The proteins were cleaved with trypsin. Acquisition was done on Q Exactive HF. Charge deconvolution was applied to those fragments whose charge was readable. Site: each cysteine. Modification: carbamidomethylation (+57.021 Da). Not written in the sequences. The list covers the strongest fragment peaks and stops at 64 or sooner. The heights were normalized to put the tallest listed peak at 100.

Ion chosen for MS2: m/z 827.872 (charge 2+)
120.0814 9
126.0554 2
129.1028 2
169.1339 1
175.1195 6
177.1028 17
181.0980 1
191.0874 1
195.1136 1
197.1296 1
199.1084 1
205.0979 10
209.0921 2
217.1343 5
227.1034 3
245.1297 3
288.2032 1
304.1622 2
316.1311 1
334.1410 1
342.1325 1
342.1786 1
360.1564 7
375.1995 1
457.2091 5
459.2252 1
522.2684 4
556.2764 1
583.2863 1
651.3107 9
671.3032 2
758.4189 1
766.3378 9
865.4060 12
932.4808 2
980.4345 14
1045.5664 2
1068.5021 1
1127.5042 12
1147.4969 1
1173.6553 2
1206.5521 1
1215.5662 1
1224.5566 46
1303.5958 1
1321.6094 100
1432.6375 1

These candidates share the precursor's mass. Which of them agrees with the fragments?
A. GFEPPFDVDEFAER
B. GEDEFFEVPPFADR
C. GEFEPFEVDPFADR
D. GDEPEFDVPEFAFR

Option A. The b and y ions that match come to 13 for A, 2 for B, 4 for C and 1 for D.

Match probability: 0.99
Assignments: imm F = 120.0814, y1 = 175.1195, a2 = 177.1028, internal PP = 195.1136, internal EP-28 = 199.1084, b2 = 205.0979, internal EP-18 = 209.0921, internal PF-28 = 217.1343, internal EP = 227.1034, internal PF = 245.1297, y2 = 304.1622, b3-18 = 316.1311, b3 = 334.1410, internal PFD = 360.1564, y3 = 375.1995, internal PPFD = 457.2091, internal PFDV = 459.2252, y4 = 522.2684, internal PPFDV = 556.2764, y5 = 651.3107, internal PPFDVD = 671.3032, y6 = 766.3378, y7 = 865.4060, y8 = 980.4345, y9 = 1127.5042, y10-18 = 1206.5521, y10 = 1224.5566, y11-18 = 1303.5958, y11 = 1321.6094, y12-18 = 1432.6375